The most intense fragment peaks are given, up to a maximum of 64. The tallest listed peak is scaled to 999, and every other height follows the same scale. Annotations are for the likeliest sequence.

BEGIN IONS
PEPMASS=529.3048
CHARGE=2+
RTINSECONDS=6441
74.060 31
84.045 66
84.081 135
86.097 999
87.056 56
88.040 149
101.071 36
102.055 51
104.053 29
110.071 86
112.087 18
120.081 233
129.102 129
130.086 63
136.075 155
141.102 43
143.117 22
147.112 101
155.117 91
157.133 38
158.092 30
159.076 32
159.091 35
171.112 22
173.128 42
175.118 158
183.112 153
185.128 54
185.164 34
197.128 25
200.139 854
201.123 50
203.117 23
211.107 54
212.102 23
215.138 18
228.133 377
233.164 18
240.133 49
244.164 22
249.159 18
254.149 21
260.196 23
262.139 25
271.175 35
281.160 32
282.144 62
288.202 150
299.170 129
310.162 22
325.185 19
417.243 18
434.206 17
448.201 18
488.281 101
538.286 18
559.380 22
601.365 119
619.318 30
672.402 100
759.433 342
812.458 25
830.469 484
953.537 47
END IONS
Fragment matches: immonium E-H2O 84.05; immonium L/I 86.10; a1 87.06; immonium E 102.06; immonium R-NH3 112.09; int(LA-CO) 157.13; y1-NH3 158.09; int(AS) 159.08; y1 175.12; int(LA) 185.13; a2 200.14; b2-NH3 211.11; b2 228.13; a3 271.18; b3-H2O 281.16; b3-NH3 282.14; y2 288.20; b3 299.17; y3 417.24; y4 488.28; y5 601.37; y6 672.40; y7 759.43; y8-H2O 812.46; y8 830.47
Sequence: NLASALAELR
Assignment confidence: firm, 99%
Modified residues: none
Theoretical neutral mass: 1056.5928 Da
Mass error: +2.2 ppm
Matched intensity: 68%
Bond coverage: 8 of 9
Source protein: Talin 1 (TLN1, A0A671YKR0)
Residues: 1032-1041
Neutral mass: 1056.595 Da

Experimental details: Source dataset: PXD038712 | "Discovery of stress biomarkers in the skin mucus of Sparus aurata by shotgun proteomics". Material from Sparus aurata was analysed. Sample details: material: skin mucus; treatment: hypoxia. The peptides result from digestion with trypsin. Data were collected on Q Exactive.